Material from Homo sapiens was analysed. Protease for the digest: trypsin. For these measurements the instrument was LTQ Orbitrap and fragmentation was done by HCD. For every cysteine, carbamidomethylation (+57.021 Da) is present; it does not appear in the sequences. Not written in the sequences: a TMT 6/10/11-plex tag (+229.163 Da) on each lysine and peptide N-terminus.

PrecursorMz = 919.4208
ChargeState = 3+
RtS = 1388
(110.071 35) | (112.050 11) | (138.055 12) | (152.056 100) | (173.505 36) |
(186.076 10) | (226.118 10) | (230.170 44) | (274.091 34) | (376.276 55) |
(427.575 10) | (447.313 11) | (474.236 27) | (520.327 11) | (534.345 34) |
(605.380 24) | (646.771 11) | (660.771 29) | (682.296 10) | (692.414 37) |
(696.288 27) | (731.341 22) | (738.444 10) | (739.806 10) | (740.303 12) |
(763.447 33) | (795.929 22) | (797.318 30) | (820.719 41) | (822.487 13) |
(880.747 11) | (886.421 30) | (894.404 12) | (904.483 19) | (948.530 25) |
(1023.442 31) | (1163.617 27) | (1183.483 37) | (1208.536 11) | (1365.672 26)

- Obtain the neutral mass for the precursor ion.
  By the relation M = (m/z − 1.00728) × 3, M is 2755.241 Da.

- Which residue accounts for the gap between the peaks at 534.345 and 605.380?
  The gap amounts to 71.035; the matching residue is alanine (A) at residue mass 71.037.

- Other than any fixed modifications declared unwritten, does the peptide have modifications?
  The answer is yes: deamidation on N12.

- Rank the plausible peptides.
  EDAGEYECHASN(+0.98)SQGQASASAK (confidence 98%)

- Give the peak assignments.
  376.28 y1, 230.17 tag ion, 1183.48 b8, 692.41 y5, 110.07 imm(H), 534.35 y3, 763.45 y6, 1023.44 b7, 797.32 b12(2+), 660.77 b9(2+), 474.24 b2, 1163.62 y10, 696.29 b10(2+), 1365.67 y12, 948.53 y8, 605.38 y4, 731.34 b5, 894.40 b6, 740.30 b11(2+)+i, 447.31 y2, 739.81 b11(2+)

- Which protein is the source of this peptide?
  Insulin-like growth factor-binding protein 7 (IGFBP7, Q16270), residues 241 to 262.

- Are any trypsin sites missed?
  The peptide contains none.

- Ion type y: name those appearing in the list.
  y1, y2, y3, y4, y5, y6, y8, y10 and y12.